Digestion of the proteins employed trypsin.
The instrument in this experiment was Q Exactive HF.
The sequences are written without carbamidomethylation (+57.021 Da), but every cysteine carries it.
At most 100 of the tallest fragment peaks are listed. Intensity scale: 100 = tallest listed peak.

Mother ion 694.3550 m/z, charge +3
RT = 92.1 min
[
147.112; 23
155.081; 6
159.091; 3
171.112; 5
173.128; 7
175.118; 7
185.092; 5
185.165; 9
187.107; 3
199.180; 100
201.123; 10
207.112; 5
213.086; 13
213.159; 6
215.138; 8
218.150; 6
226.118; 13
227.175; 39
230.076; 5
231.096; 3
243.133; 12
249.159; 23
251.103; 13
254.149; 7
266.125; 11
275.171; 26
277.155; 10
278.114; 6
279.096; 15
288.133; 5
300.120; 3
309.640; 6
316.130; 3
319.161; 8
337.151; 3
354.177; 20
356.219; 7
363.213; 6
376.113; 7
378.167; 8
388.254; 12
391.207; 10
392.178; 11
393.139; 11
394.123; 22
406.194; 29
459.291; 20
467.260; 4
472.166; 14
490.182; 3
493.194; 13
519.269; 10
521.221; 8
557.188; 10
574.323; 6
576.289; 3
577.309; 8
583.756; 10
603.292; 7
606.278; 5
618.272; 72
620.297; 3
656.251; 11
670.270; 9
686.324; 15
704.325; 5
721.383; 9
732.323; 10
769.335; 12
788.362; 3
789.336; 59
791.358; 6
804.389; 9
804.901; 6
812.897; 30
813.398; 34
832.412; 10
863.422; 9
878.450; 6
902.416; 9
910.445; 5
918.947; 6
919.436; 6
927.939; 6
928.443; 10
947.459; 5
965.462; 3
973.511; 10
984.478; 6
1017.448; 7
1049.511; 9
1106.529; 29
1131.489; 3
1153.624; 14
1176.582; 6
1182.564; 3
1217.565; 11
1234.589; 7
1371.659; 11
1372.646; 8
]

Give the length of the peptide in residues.
20 residues.

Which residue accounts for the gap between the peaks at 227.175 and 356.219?
The spacing comes out at 129.044. That corresponds to glutamate (E), residue mass 129.043.

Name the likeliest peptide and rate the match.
{"LLETPGVHQGPACFDALGAK": "secure, 99%"}

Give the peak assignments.
147.112 (y1); 218.150 (y2); 275.171 (y3); 388.254 (y4); 459.291 (y5); 574.323 (y6); 721.383 (y7); 1049.511 (y10); 1106.529 (y11); 1234.589 (y12); 1371.659 (y13); 686.324 (y13++); 812.897 (y16++); 863.422 (y17++); 927.939 (y18++); 984.478 (y19++); 227.175 (b2); 356.219 (b3); 201.123 (y2-NH3); 1217.565 (y12-NH3); 804.389 (y16-NH3++); 918.947 (y18-H2O++); 919.436 (y18-NH3++); 199.180 (a2); 226.118 (internal GPA); 254.149 (internal PGV); 354.177 (internal QGPA); 391.207 (internal PGVH); 519.269 (internal PGVHQ); 576.289 (internal PGVHQG); 813.398 (y16++ iso1); 928.443 (y18++ iso1)